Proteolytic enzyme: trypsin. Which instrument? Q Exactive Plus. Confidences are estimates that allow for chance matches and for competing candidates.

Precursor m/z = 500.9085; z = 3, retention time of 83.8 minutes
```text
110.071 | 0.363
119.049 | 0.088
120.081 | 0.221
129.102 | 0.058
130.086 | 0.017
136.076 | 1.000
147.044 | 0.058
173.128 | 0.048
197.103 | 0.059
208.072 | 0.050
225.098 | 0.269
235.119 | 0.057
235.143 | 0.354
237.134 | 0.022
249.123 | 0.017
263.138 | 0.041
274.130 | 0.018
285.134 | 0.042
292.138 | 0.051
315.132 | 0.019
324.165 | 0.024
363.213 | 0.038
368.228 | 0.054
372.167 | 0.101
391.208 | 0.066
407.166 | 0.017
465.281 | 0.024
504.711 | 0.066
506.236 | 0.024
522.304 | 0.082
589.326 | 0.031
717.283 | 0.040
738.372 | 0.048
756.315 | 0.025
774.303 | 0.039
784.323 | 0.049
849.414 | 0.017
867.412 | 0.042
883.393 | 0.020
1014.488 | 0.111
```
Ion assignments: {"136.08": "immonium Y", "110.07": "immonium H", "235.14": "a2+", "225.10": "int. SH", "120.08": "immonium F", "1014.49": "y9+", "372.17": "int. SHF", "522.30": "y5+", "391.21": "int. GPHV", "197.10": "int. SH-CO", "235.12": "int. PH", "368.23": "y3+", "292.14": "int. GPH", "738.37": "y7+", "285.13": "int. HF", "867.41": "y8+", "263.14": "b2+", "324.17": "int. VSH", "465.28": "y4+", "237.13": "int. HV", "849.41": "y8-H2O+", "407.17": "int. DGPH"}
Peptide matches:
* YVSHFETDGPHVL, probable, 95%
Formula: C69H97N17O21
Explained intensity: 81%
Bonds covered: 7 of 12
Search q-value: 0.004
Precursor neutral mass: 1499.704 Da
Order not shown by the fragments: Y1-V2, S3-H4, T7-D8, H11-L13